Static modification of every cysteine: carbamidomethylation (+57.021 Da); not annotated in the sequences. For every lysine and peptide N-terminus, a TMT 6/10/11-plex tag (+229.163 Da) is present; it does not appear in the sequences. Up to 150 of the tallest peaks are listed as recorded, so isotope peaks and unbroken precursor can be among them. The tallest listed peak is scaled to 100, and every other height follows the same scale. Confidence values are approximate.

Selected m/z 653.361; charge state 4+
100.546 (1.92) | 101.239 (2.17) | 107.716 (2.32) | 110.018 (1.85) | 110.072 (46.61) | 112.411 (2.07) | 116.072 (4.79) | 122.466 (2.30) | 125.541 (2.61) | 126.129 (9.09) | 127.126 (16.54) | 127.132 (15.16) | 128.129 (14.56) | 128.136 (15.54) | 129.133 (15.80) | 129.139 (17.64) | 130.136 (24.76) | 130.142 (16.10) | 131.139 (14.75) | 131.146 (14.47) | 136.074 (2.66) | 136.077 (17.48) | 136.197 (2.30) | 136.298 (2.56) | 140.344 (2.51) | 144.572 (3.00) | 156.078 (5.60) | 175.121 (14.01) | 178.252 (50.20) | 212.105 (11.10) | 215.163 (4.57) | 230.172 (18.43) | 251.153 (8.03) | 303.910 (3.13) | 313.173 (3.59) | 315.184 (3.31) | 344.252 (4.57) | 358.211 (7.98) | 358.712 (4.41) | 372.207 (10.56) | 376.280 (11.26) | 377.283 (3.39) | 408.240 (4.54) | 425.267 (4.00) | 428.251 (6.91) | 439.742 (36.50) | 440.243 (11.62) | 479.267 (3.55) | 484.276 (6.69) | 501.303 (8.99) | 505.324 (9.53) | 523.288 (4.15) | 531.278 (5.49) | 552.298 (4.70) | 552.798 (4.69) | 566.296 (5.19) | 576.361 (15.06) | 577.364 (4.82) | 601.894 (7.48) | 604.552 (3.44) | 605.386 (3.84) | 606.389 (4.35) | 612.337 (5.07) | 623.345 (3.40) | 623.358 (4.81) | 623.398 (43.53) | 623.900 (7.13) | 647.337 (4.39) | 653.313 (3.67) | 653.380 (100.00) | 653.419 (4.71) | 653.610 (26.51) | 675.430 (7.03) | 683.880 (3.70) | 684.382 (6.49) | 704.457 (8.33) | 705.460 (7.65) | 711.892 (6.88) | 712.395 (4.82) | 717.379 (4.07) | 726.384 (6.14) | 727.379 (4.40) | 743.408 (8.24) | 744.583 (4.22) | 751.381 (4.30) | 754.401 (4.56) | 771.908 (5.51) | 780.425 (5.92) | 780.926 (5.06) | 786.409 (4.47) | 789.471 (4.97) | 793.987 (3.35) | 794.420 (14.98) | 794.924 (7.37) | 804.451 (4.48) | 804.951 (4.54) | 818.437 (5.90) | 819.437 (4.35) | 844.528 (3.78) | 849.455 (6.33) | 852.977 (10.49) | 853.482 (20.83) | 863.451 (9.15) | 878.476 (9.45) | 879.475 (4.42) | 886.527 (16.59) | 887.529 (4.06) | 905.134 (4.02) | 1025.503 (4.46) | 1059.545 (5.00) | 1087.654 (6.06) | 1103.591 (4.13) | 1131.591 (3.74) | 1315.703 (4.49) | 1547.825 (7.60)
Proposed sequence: unknown
Precursor neutral mass: 2609.415 Da

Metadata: The sample originates from Desulfitobacterium hafniense DCB-2. Sample details: strain: DCB-2; material: cells; extract: OFF-Gel peptide fraction; fraction: 10. Protease for the digest: trypsin. Fragment spectra were generated by HCD and measured on Orbitrap Fusion Lumos.